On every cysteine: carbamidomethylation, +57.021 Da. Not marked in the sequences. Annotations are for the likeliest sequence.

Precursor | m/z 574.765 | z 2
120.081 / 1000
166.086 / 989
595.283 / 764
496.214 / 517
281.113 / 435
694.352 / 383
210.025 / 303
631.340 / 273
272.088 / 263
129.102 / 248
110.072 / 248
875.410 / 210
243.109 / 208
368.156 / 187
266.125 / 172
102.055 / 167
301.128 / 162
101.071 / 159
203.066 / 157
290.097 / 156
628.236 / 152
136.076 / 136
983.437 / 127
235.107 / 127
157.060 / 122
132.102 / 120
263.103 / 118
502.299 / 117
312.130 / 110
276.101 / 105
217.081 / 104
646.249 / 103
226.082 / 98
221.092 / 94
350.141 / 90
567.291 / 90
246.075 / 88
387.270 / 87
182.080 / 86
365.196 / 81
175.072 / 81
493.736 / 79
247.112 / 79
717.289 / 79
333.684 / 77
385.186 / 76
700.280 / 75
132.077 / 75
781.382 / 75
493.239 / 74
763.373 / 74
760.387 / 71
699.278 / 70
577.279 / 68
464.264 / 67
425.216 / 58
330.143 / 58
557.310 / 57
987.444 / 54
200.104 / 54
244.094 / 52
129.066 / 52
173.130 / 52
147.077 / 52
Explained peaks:
166.086 y(1)+
281.113 y(2)+
368.156 b(3)+
496.214 b(4)+
595.283 b(5)+
694.352 b(6)+
781.382 b(7)+
983.437 b(9)+
263.103 y(2)-H2O+
763.373 b(7)-H2O+
567.291 a(5)+
147.077 SS-CO internal
157.060 SS-H2O internal
175.072 SS internal
203.066 SD internal
266.125 HQ internal
272.088 SSD-H2O internal
290.097 SSD internal
365.196 HQV internal
464.264 HQVV internal
101.071 Imm-Q
102.055 Imm-E
110.072 Imm-H
120.081 Imm-F
Possible sequences:
1. TEHQVVSSDF - near certain, 99%
Molecular formula: C49H73N13O19
Calculated mass: 1147.5146 Da
Cleavages seen: 7 of 9
Protein: Glyceraldehyde-3-phosphate dehydrogenase (GAPDH, P04406)
Residues: 277-286
Taxon: Homo sapiens
Measured neutral mass: 1147.515 Da
Order not fixed by the main ion series: T1-H3

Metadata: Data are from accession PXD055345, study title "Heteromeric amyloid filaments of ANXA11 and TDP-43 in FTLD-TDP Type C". Sampled organism(s): Homo sapiens. Recorded for this sample: material: prefrontal cortex, sarkosyl-insoluble filament extract; clinical group: FTLD-TDP type C; extract: sarkosyl-insoluble, chymotrypsin digest; fraction: 1. For digestion, chymotrypsin was used. Mass spectrometer: Q Exactive Plus. Fragmentation method: HCD.